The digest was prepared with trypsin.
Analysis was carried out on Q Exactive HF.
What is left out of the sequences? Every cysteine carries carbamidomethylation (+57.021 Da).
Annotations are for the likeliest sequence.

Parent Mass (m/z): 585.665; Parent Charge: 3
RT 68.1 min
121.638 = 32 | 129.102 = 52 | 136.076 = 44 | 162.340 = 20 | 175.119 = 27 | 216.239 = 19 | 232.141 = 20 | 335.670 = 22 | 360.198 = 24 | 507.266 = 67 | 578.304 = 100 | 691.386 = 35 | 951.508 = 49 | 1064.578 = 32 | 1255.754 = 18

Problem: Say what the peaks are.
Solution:
  175.12 y1 +R
  232.14 y2 +G
  360.20 y3 +Q
  507.27 y4 +F
  578.30 y5 +A
  691.39 y6 +L
  335.67 b6 2+
  951.51 b9 +PLA
  1064.58 b10 +L

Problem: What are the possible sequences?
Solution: TKVDEPPLALLAFQGR - high, 98%

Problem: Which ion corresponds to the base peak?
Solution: Peak at m/z 578.304, assigned y5: the last 5 residues (AFQGR), charge 1+.

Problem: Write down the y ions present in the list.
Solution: y1, y2, y3, y4, y5 and y6.

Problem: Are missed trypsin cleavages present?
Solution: The sequence shows 1: after K2.